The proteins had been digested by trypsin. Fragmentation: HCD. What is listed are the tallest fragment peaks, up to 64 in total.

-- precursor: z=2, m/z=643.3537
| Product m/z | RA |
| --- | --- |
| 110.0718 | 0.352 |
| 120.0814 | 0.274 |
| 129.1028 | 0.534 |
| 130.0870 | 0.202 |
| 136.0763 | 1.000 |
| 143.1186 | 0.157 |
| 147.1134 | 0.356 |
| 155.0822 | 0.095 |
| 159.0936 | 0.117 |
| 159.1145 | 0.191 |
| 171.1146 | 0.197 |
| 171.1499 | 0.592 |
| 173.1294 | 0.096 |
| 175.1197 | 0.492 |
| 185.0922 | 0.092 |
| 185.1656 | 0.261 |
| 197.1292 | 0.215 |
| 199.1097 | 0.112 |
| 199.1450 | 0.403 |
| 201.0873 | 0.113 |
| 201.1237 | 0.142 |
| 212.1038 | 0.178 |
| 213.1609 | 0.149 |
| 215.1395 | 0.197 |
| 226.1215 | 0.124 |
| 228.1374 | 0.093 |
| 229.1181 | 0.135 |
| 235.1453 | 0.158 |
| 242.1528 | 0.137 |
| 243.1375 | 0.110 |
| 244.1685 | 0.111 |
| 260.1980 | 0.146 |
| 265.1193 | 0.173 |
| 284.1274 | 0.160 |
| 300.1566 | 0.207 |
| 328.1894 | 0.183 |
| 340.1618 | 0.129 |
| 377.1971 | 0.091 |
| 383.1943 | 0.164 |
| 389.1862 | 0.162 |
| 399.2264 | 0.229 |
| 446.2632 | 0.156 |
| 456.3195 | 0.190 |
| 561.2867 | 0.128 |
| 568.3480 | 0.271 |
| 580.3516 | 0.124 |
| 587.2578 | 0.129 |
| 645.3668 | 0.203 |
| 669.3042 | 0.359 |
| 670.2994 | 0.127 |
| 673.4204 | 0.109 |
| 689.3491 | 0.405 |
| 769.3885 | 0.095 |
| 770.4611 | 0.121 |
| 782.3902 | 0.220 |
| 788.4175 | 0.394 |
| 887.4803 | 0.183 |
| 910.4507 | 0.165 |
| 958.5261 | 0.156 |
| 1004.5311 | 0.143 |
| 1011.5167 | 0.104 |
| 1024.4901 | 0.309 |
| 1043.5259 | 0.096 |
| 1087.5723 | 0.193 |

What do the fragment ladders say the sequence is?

The precursor m/z of 643.3537 at charge 2+ translates to a neutral mass of 1284.693 Da.

The y series is read from the C-terminus and starts from water plus a proton (19.018):
y1 147.1134: +128.0956 = K
y(n) 446.2632: +299.1498 = possibly L/I + W (order not shown)
y(n) 561.2867: +115.0235 = D
y(n) 689.3491: +128.0624 = possibly Q, or A + G (order not shown)
y(n) 788.4175: +99.0684 = V
y(n) 887.4803: +99.0628 = V
y(n) 958.5261: +71.0458 = A
y(n) 1087.5723: +129.0462 = E
Final y -> MH+: 198.13 = perhaps V + V

b series, N-terminal residue first, counted from a proton (1.007):
b2 199.1450: +198.1377 = perhaps V + V
b3 328.1894: +129.0444 = E
b4 399.2264: +71.0370 = A

Combined: <gap 198.1377>EAVV<gap 128.0624>D<gap 299.1498>K. These steps give only the mass of each gap.

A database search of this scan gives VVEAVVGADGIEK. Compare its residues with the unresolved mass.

The gap of 198.1377 is VV, calculated 198.137.
The gap of 128.0624 is GA, calculated 128.059.
The gap of 299.1498 is GIE, calculated 299.148.
The peptide's calculated mass is 1284.693 Da.

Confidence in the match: 0.98
Peak assignments: 129.1028 is y1-H2O, 130.0870 is y1-NH3, 147.1134 is y1, 171.1499 is a2, 199.1450 is b2, 228.1374 is int VGA, 300.1566 is int VEA, 328.1894 is b3, 399.2264 is b4, 446.2632 is y4, 561.2867 is y5, 689.3491 is y7, 788.4175 is y8, 887.4803 is y9, 958.5261 is y10, 1087.5723 is y11